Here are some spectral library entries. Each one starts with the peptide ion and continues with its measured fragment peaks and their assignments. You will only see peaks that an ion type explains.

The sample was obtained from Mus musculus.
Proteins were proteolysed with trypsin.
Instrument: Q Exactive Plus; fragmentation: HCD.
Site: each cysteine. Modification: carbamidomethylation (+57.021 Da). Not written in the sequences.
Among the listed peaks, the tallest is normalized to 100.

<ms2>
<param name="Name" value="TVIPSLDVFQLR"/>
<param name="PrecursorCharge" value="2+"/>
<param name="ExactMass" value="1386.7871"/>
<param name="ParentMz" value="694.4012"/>
<mz>101.071 120.081 157.097 167.081 173.128 175.119 185.092 201.123 229.118 288.203 314.207 413.206 537.797 563.327 662.402 777.424 890.511 977.538 1074.593</mz>
<relInt>14 62 5 4 51 24 16 93 3 17 4 4 23 12 23 18 22 24 100</relInt>
<annotation>"Imm-Q" "Imm-F" "PS-CO internal" "PS-H2O internal" "a2+" "y1+" "PS internal" "b2+" "LD internal" "y2+" "b3+" "PSLD internal" "y9++" "y4+" "y5+" "y6+" "y7+" "y8+" "y9+"</annotation>
</ms2>
Conf.: 0.99